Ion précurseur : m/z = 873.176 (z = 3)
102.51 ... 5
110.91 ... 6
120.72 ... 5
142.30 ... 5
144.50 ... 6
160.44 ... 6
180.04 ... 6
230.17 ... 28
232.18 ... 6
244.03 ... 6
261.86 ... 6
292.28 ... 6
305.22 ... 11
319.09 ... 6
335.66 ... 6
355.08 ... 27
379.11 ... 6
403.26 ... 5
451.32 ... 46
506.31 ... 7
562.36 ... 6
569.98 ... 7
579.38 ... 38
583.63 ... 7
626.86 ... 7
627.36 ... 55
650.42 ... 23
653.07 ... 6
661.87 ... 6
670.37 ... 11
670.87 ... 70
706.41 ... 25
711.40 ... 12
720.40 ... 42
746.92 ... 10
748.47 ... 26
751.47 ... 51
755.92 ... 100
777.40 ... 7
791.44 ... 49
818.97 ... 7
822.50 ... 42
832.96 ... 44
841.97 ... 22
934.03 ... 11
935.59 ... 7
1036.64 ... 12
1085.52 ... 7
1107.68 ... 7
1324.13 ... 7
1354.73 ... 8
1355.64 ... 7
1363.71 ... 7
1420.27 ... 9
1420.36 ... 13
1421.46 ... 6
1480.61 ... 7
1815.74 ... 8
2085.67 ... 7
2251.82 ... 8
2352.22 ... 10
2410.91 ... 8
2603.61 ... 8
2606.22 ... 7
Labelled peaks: 451.32 (y1 +K(+304.21)), 579.38 (y2 +Q), 650.42 (y3 +A), 751.47 (y4 +T), 822.50 (y5 +A), 935.59 (y6 +L), 1036.64 (y7 +T), 1107.68 (y8 +A), 627.36 (b6^2+), 670.87 (b7^2+ +S), 720.40 (b8^2+ +V), 755.92 (b9^2+ +A), 791.44 (b10^2+ +A), 841.97 (b11^2+ +T), 934.03 (b13^2+ +LA), 562.36 (y2-NH3), 661.87 (b7-H2O^2+), 711.40 (b8-H2O^2+), 746.92 (b9-H2O^2+), 832.96 (b11-H2O^2+), 305.22 (whole tag)
Proposed peptide: (+304.21)-K(+304.21)GSEQDSVAATLATAQK(+304.21) 0.99
Modified residues: a TMTpro tag on the N-terminus, a TMTpro tag on K1 and a TMTpro tag on K17
Molecular formula: C94[13C]21H196N24[15N]6O37
Calculated mass: 2616.4904 Da
Matched intensity: 64%
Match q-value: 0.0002
Protein's organism: Mus musculus
Order taken from the database: K1-D6

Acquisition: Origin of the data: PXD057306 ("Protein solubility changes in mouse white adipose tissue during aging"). Sample species: Mus musculus. Recorded for this sample: run type: fraction series; material: white adipose tissue; fraction: basic pH reverse phase fraction 34. Enzymatic digestion was performed using trypsin. The fragmentation method was HCD, and the measurements were made on Q Exactive HF.